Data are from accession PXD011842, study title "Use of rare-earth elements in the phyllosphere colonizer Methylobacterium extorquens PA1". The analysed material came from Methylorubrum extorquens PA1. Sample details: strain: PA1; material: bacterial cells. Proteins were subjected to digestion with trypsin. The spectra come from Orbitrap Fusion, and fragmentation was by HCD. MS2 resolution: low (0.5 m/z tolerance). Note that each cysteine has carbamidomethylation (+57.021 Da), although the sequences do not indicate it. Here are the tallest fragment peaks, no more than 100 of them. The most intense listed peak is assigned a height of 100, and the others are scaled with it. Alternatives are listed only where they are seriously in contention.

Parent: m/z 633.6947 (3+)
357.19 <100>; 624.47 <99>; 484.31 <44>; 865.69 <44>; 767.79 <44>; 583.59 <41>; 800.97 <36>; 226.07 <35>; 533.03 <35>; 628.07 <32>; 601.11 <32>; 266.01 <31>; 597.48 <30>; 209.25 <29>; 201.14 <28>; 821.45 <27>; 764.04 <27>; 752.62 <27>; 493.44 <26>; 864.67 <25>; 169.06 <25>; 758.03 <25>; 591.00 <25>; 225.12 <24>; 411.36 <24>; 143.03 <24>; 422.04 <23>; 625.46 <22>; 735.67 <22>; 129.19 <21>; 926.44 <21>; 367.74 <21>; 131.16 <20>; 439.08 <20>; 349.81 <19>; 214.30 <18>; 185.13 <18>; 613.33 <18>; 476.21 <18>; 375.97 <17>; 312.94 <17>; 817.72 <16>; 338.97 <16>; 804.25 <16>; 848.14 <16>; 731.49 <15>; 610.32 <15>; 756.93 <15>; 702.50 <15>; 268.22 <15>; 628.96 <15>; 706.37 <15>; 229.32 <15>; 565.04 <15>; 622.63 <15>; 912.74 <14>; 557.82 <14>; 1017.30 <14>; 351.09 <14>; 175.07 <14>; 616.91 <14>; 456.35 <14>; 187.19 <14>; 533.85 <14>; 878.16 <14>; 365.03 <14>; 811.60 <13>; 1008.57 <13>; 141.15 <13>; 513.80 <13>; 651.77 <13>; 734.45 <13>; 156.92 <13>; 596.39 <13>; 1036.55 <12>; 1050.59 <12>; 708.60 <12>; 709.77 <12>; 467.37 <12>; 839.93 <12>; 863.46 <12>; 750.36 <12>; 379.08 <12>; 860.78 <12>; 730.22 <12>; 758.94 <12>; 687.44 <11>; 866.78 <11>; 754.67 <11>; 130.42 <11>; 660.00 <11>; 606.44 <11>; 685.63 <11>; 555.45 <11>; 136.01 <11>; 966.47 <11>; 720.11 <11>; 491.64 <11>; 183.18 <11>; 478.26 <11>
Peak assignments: 357.19 = y3 | 456.35 = y4 | 624.47 = y6 | 752.62 = y7 | 865.69 = y8 | 597.48 = y11++ | 143.03 = b2 | 214.30 = b3 | 706.37 = b8 | 628.07 = p-H2O+++ | 625.46 = y6 isotope | 866.78 = y8 isotope
What it could be: {"AAAPQPVAQEALQPAVPIK": "confident"}
Mods: none; Calculated monoisotopic mass: 1898.0625 Da; Error: -0.1 ppm; Cleavages seen: 8 of 18; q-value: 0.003; Protein match: Transcriptional regulatory protein mucR (mucR, A0A2N9AZ28); Precursor neutral mass: 1898.062 Da